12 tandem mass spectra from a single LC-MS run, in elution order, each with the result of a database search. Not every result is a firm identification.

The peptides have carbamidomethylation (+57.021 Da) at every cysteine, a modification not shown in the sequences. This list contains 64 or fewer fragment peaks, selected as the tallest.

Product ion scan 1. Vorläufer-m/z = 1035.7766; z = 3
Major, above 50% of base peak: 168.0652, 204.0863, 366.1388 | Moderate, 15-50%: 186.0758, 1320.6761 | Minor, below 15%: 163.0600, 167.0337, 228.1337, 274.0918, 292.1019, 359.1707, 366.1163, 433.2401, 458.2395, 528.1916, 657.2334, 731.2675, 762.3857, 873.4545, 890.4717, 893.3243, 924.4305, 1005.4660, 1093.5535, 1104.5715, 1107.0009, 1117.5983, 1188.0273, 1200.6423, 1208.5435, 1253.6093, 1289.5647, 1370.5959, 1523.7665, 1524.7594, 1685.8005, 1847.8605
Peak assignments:
* 433.2401 = y4
* 890.4717 = y8
* 228.1337 = b2
* 873.4545 = y8-NH3
* 168.0652 = HexNAc-2H2O
* 186.0758 = HexNAc-H2O
* 204.0863 = HexNAc
* 366.1388 = HexHexNAc
* 528.1916 = Hex2HexNAc
* 762.3857 = Y2++
* 924.4305 = Y4++
* 1005.4660 = Y5++
* 1117.5983 = Y0
* 1320.6761 = Y1
* 1523.7665 = Y2
* 1685.8005 = Y3
* 1847.8605 = Y4
* 359.1707 = internal PFN
* 458.2395 = internal PFNV
* 1524.7594 = Y2 iso1
Assignment: VQPFNVTQGK plus an N-glycan near 1988 Da; its composition is open (0.90)
Observed mass: 3104.308 Da

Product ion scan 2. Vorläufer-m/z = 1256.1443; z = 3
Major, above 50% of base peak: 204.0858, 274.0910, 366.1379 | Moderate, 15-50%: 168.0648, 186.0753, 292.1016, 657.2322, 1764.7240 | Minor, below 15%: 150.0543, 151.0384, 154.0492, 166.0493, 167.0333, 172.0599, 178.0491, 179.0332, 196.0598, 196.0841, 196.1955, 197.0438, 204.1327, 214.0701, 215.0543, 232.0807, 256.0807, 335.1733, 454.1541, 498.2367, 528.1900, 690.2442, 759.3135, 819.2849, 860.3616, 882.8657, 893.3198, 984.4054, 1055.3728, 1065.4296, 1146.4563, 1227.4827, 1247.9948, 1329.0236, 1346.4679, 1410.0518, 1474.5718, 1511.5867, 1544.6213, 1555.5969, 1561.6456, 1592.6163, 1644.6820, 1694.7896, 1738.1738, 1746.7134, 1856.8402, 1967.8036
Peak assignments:
* 204.1327 = y2
* 335.1733 = y3
* 498.2367 = y4
* 759.3135 = y6
* 860.3616 = y7
* 1227.4827 = b10
* 168.0648 = HexNAc-2H2O
* 186.0753 = HexNAc-H2O
* 204.0858 = HexNAc
* 274.0910 = NeuAc-H2O
* 292.1016 = NeuAc
* 366.1379 = HexHexNAc
* 528.1900 = Hex2HexNAc
* 657.2322 = HexHexNAcNeuAc
* 882.8657 = Y1++
* 984.4054 = Y2++
* 1065.4296 = Y3++
* 1146.4563 = Y4++
* 1561.6456 = Y0
* 1764.7240 = Y1
* 1967.8036 = Y2
Assignment: ISEEN[+2204.7724]ETTCYMGK (0.90)
Modified residues: an N-glycan of composition HexNAc4Hex5NeuAc2 on N5; Formula: C147H236N22O87S2; Explained intensity: 81%; Observed mass: 3765.411 Da

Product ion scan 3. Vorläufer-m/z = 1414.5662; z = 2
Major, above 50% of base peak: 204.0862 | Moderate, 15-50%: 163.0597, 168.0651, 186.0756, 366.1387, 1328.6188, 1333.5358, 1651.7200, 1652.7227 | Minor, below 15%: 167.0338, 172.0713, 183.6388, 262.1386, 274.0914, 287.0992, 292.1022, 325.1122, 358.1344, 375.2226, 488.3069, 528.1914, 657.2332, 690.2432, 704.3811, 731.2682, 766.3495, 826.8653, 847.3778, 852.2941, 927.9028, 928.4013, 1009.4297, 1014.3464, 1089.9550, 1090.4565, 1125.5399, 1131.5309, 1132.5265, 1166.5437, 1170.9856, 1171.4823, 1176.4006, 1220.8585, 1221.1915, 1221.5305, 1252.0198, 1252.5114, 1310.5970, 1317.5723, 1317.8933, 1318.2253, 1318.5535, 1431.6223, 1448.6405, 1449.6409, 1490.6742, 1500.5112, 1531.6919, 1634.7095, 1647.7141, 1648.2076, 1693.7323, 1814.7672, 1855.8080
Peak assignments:
* 262.1386 = y2
* 375.2226 = y3
* 488.3069 = y4
* 704.3811 = y6
* 847.3778 = b8-NH3
* 168.0651 = HexNAc-2H2O
* 186.0756 = HexNAc-H2O
* 204.0862 = HexNAc
* 366.1387 = HexHexNAc
* 528.1914 = Hex2HexNAc
* 766.3495 = Y2++
* 928.4013 = Y4++
* 1009.4297 = Y5++
* 1125.5399 = Y0
* 1328.6188 = Y1
* 1531.6919 = Y2
* 1693.7323 = Y3
* 1855.8080 = Y4
Assignment: GSNYSEILDK with an N-glycan of about 1703 Da, composition not settled (0.90)
Observed mass: 2827.118 Da

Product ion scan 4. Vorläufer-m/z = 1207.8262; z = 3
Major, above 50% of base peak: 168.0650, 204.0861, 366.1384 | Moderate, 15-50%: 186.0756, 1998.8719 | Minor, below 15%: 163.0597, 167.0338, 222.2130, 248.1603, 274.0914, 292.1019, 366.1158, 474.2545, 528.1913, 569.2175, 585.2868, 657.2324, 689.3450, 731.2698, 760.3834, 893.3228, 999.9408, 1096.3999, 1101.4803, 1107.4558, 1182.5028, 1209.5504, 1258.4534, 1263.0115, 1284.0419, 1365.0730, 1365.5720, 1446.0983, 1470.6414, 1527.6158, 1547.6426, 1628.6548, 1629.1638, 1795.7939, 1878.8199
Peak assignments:
* 248.1603 = y2
* 474.2545 = y4
* 689.3450 = y6
* 760.3834 = y7
* 1107.4558 = b10
* 585.2868 = y5-NH3
* 168.0650 = HexNAc-2H2O
* 186.0756 = HexNAc-H2O
* 204.0861 = HexNAc
* 366.1384 = HexHexNAc
* 528.1913 = Hex2HexNAc
* 999.9408 = Y1++
* 1101.4803 = Y2++
* 1182.5028 = Y3++
* 1795.7939 = Y0
* 1998.8719 = Y1
Assignment: DLDTDFTNNASQPETK with an N-glycan of about 1826 Da, composition not settled (0.90)
Observed mass: 3620.457 Da

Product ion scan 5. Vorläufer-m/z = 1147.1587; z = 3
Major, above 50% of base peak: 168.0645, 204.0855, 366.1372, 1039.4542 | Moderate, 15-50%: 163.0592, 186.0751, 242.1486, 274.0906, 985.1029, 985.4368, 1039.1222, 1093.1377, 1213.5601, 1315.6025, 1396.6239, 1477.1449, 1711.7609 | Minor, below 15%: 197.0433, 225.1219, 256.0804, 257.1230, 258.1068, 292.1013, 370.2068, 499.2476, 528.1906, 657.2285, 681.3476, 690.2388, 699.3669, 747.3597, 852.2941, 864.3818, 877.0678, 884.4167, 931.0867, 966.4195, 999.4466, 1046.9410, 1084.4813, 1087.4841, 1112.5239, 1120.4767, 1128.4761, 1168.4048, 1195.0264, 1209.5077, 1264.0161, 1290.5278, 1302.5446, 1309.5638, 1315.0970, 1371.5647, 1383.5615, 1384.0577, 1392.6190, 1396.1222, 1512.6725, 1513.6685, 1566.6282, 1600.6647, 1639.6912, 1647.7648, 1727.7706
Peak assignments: none
Assignment: unknown
Observed mass: 3438.454 Da

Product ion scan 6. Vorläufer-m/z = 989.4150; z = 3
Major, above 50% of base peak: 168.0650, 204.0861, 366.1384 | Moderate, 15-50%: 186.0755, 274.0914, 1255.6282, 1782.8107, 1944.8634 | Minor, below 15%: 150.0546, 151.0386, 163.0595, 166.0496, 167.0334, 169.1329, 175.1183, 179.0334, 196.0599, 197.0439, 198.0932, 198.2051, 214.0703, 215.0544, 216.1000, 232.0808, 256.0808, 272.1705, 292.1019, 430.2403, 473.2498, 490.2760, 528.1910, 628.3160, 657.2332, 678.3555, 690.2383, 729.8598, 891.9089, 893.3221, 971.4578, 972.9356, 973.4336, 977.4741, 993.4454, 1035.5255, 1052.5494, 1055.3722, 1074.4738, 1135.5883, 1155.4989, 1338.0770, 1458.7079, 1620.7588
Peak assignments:
* 175.1183 = y1
* 490.2760 = y4
* 678.3555 = y6
* 473.2498 = y4-NH3
* 168.0650 = HexNAc-2H2O
* 186.0755 = HexNAc-H2O
* 204.0861 = HexNAc
* 274.0914 = NeuAc-H2O
* 292.1019 = NeuAc
* 366.1384 = HexHexNAc
* 528.1910 = Hex2HexNAc
* 628.3160 = Y1++
* 657.2332 = HexHexNAcNeuAc
* 729.8598 = Y2++
* 891.9089 = Y4++
* 972.9356 = Y5++
* 1052.5494 = Y0
* 1255.6282 = Y1
* 1458.7079 = Y2
* 1620.7588 = Y3
* 1782.8107 = Y4
* 1944.8634 = Y5
* 973.4336 = Y5++ iso1
Assignment: FN[+1913.6770]ISTPAFR (0.90)
Modified residues: an N-glycan of composition HexNAc4Hex5NeuAc1 on N2; Formula: C122H192N18O66; Explained intensity: 87%; Observed mass: 2965.223 Da

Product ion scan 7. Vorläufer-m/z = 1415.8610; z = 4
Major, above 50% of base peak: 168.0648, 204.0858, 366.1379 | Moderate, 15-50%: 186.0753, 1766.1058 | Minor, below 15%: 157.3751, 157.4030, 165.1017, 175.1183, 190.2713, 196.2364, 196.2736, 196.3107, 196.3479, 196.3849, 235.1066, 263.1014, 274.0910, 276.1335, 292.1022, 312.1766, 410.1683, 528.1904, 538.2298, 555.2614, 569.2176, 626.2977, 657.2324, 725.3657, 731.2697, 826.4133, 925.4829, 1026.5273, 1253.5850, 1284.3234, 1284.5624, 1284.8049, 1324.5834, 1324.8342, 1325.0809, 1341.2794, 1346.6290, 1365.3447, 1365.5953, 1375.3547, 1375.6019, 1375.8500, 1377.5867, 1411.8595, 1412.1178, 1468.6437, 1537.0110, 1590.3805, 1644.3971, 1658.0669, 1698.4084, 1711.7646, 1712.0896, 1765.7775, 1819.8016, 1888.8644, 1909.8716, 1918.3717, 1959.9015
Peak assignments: none
Assignment: no peptide assigned
Observed mass: 5659.415 Da

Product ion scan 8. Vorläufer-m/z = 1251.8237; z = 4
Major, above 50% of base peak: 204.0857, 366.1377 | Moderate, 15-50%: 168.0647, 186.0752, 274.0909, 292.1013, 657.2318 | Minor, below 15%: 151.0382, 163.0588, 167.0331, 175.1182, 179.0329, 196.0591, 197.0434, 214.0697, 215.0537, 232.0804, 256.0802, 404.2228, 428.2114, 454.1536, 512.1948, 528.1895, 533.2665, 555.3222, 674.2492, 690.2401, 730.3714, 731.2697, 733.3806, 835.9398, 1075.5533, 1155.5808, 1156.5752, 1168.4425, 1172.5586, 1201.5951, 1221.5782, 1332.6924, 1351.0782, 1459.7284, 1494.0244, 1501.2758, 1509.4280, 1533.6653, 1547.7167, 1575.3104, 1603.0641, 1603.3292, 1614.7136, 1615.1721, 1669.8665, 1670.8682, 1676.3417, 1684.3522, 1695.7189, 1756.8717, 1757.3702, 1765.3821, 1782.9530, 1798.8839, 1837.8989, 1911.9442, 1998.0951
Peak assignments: none
Assignment: no confident match
Observed mass: 5003.266 Da

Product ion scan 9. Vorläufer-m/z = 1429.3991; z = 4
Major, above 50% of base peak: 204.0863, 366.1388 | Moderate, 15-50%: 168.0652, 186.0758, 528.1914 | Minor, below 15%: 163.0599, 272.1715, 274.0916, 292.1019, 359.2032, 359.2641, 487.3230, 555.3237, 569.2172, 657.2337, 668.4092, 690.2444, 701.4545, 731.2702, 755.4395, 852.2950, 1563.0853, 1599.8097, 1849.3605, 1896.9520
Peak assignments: none
Assignment: unassigned
Observed mass: 5713.567 Da

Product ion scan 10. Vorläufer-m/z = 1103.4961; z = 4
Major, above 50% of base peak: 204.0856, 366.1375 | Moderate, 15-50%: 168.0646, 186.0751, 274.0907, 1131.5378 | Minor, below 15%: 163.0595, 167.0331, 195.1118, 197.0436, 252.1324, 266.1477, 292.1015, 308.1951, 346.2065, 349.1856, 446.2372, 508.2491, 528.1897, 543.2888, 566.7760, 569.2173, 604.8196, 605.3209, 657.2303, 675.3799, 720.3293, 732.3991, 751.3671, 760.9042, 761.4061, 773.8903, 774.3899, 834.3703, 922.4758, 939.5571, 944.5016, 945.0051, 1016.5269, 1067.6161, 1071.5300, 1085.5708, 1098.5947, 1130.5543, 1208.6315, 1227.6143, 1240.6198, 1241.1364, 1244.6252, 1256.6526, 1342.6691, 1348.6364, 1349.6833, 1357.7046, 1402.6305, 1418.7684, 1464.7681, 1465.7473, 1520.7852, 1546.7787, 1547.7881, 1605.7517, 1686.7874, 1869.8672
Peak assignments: none
Assignment: unidentified
Observed mass: 4409.955 Da

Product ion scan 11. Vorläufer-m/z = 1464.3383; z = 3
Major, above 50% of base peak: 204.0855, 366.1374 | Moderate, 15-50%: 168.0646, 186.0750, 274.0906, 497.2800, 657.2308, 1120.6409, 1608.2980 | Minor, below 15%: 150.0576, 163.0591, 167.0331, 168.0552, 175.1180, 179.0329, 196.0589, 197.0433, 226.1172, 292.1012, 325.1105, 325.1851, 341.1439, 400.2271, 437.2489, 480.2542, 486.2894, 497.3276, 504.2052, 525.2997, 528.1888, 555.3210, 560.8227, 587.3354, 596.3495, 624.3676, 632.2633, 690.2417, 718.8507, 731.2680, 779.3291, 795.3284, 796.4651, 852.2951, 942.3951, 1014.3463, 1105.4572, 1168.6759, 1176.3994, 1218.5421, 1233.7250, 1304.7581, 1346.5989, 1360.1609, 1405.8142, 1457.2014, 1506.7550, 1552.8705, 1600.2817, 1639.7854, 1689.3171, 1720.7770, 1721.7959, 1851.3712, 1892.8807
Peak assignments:
* 175.1180 = y1
* 400.2271 = y3
* 497.2800 = y4
* 596.3495 = y5
* 796.4651 = y7
* 1120.6409 = y10
* 560.8227 = y10++
* 1233.7250 = y11
* 1304.7581 = y12
* 1405.8142 = y13
* 1552.8705 = y14
* 504.2052 = b4
* 795.3284 = b6
* 942.3951 = b7
* 1105.4572 = b8
* 1218.5421 = b9
* 1346.5989 = b10
* 1892.8807 = b15
* 480.2542 = y4-NH3
* 168.0646 = HexNAc-2H2O
* 186.0750 = HexNAc-H2O
* 204.0855 = HexNAc
* 366.1374 = HexHexNAc
* 528.1888 = Hex2HexNAc
* 1506.7550 = Y0++
* 1608.2980 = Y1++
* 226.1172 = internal PQ
* 325.1851 = internal PLN
* 341.1439 = internal PQD
* 525.2997 = internal PLNTV
* 624.3676 = internal PLNTVV
* 632.2633 = internal PQDYQ
* 779.3291 = internal PQDYQF
Assignment: YPQDYQFYIQNFTALPLNTVVPPQR with an N-glycan of about 1378 Da, composition not settled (0.90)
Observed mass: 4389.993 Da

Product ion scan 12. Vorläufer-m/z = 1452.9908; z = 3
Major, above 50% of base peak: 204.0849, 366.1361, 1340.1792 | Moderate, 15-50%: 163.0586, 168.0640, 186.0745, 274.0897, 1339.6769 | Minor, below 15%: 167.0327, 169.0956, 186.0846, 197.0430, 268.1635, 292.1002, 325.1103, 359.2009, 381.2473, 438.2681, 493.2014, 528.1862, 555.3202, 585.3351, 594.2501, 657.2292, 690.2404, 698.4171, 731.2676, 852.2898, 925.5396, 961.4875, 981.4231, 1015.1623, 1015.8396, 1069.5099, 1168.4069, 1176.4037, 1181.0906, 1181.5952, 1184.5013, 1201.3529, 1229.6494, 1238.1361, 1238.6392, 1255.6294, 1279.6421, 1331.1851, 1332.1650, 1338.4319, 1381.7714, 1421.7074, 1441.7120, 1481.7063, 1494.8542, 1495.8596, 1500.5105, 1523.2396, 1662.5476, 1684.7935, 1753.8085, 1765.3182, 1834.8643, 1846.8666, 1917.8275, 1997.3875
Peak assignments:
* 493.2014 = y4
* 594.2501 = y5
* 981.4231 = y9
* 585.3351 = b6
* 698.4171 = b7
* 925.5396 = b9
* 1381.7714 = b14
* 1494.8542 = b15
* 168.0640 = HexNAc-2H2O
* 186.0745 = HexNAc-H2O
* 204.0849 = HexNAc
* 274.0897 = NeuAc-H2O
* 292.1002 = NeuAc
* 366.1361 = HexHexNAc
* 528.1862 = Hex2HexNAc
* 657.2292 = HexHexNAcNeuAc
* 1015.1623 = Y3+++
* 1238.1361 = Y0++
* 1339.6769 = Y1++
* 169.0956 = internal PA
* 186.0846 = internal NA
* 268.1635 = internal PAV
* 381.2473 = internal PAVL
* 1238.6392 = Y0++ iso1
* 1340.1792 = Y1++ iso1
* 1495.8596 = b15 iso1
Assignment: GLFPAVLNLASNALITTNATCGEK carrying about 1882 Da of N-glycan of unsettled composition (0.90)
Observed mass: 4355.951 Da

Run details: Tissue samples come in paired C and N pieces from nine donors (G2–G10), possibly cancer and adjacent normal tissue. Plasma and RB samples were processed in triplicate with additional pretreatment variants (SMSC, RPR). Protein digestion was performed with trypsin. The technique used to fragment the peptides was HCD.